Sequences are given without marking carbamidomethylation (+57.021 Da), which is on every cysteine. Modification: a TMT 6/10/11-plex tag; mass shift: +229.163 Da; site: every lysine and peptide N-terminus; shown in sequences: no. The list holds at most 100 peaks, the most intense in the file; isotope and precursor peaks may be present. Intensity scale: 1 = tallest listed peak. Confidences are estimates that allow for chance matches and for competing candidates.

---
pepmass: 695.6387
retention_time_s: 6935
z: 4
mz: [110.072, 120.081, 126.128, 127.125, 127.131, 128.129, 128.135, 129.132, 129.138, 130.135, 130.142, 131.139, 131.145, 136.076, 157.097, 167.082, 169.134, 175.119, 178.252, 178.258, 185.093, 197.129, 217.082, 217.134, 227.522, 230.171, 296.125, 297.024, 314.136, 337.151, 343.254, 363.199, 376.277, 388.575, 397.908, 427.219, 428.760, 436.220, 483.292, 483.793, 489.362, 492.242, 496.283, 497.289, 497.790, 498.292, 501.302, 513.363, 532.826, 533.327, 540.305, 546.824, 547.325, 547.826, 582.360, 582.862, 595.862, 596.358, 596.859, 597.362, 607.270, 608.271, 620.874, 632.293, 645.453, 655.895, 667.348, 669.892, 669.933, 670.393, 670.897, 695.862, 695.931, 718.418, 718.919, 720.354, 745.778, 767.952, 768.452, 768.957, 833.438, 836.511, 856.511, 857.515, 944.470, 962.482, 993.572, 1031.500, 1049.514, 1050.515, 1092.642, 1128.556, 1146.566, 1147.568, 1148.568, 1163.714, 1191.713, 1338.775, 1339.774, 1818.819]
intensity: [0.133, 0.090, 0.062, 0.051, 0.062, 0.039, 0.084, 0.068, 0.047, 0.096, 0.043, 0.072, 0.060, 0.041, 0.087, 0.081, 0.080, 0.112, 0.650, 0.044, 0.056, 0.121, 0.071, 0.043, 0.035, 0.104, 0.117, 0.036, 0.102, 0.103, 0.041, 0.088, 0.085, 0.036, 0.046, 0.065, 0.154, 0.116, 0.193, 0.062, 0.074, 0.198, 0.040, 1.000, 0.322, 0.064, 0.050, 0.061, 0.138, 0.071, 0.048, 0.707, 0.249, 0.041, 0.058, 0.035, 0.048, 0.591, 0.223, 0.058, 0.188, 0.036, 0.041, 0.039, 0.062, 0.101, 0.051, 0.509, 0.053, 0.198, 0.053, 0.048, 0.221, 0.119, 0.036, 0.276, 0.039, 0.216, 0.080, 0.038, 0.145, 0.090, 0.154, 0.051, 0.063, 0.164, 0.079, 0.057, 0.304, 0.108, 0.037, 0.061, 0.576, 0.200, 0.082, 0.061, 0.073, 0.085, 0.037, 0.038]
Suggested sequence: RDLLEHVVFPVVPSELLDESTR (near certain, 99%)
Theoretical neutral mass: 2778.5119 Da | Error: +5.0 ppm | Share of listed intensity explained: 79% | Bond coverage: 17 of 21 | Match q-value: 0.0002 | Protein: S-adenosylmethionine synthase (metK, B8FSB9) | Neutral mass: 2778.526 Da | Order not fixed by the main ion series: R1-D2, L3-E5, S20-T21
Interpreted peaks: 497.289 [b6++] | 546.824 [b7++] | 596.358 [b8++] | 1146.566 [y10+] | 669.892 [b9++] | 497.790 [b6++ iso1] | 1049.514 [y9+] | 720.354 [y6+] | 547.325 [b7++ iso1] | 596.859 [b8++ iso1] | 767.952 [b11++] | 1147.568 [y10+ iso1] | 492.242 [y4+] | 670.393 [b9++ iso1] | 483.292 [b2-H2O+] | 607.270 [y5+] | 962.482 [y8+] | 856.511 [b5+] | 428.760 [b5++] | 833.438 [y7+] | 110.072 [imm. H] | 197.129 [int(PV)] | 718.418 [b10++] | 296.125 [int(PSE-H2O)] | 175.119 [y1+] | 1050.515 [y9+ iso1] | 230.171 [cleaved tag] | 314.136 [int(PSE)] | 130.135 [reporter] | 120.081 [imm. F] | 363.199 [y3+] | 157.097 [int(PS-CO)] | 1338.775 [b9+] | 128.135 [reporter] | 1148.568 [y10+ iso2] | 167.082 [int(PS-H2O)] | 768.452 [b11++ iso1] | 169.134 [int(PV-CO)] | 993.572 [b6+] | 1191.713 [b8+] | 131.139 [reporter] | 217.082 [int(SE)] | 129.132 [reporter] | 427.219 [int(PSEL)] | 498.292 [b6++ iso2] | 944.470 [y8-H2O+] | 127.131 [reporter] | 126.128 [reporter] | 1128.556 [y10-H2O+] | 1163.714 [a8+] | 131.145 [reporter] | 597.362 [b8++ iso2] | 1031.500 [y9-H2O+] | 185.093 [int(PS)] | 670.897 [b9++ iso2] | 857.515 [b5+ iso1] | 127.125 [reporter] | 501.302 [b2+] | 540.305 [int(PSELL)] | 129.138 [reporter] | 397.908 [b8+++] | 130.142 [reporter] | 547.826 [b7++ iso2] | 128.129 [reporter] | 768.957 [b11++ iso2] | 1092.642 [b7+] | 1339.774 [b9+ iso1] | 718.919 [b10++ iso1] | 608.271 [y5+ iso1]

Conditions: The analysed material came from Desulfitobacterium hafniense DCB-2. Recorded for this sample: strain: DCB-2; material: cells; extract: OFF-Gel peptide fraction; fraction: 02. The enzyme used for digestion was trypsin. The spectra come from Orbitrap Fusion Lumos, and fragmentation was by HCD.